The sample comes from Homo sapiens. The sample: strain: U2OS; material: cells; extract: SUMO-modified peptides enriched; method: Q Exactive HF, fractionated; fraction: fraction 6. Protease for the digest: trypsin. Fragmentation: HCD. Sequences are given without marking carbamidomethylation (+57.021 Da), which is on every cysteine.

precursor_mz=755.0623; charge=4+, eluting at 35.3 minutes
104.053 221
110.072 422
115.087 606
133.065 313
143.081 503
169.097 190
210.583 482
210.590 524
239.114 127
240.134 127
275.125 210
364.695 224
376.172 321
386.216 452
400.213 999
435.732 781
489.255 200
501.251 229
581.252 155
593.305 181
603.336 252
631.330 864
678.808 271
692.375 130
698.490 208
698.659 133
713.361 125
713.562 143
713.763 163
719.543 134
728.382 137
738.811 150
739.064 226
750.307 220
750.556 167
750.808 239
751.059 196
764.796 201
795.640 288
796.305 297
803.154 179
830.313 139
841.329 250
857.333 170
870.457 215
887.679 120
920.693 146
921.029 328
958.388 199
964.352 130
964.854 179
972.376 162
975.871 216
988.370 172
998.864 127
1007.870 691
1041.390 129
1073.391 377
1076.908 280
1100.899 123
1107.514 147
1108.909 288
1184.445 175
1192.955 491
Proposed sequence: AALTHHPAAMSN(deam)GNMNTMGHMMEMMGSR (weak, 60%); or AALTHHPAAMSNGN(deam)MNTMGHMMEMMGSR (very weak, 10%); or AALTHHPAAMSNGNMN(deam)TMGHMMEMMGSR (very weak, 10%)
Positional isomers that this scan does not fully resolve.
Protein: Cyclic AMP-responsive element-binding protein 5 (CREB5, Q02930)
Residues: 238-265
Precursor neutral mass: 3016.220 Da
Labelled peaks (top candidate):
- 581.25: y5
- 841.33: y7
- 972.38: y8
- 796.31: y22³⁺
- 887.68: y24³⁺
- 719.54: y26⁴⁺
- 143.08: b2
- 631.33: b6
- 728.38: b7
- 364.70: b7²⁺
- 400.21: b8²⁺
- 870.46: b9
- 435.73: b9²⁺
- 501.25: b10²⁺
- 678.81: b14-H2O²⁺
- 115.09: a2
- 603.34: a6
- 750.56: precursor-H2O⁴⁺
- 750.81: precursor-NH3⁴⁺
- 169.10: internal-PA
- 239.11: internal-TH
- 240.13: internal-PAA
- 275.13: internal-HH
- 376.17: internal-THH
- 489.26: internal-LTHH
- 104.05: Imm-M
- 110.07: Imm-H
- 751.06: precursor-NH3⁴⁺ M+1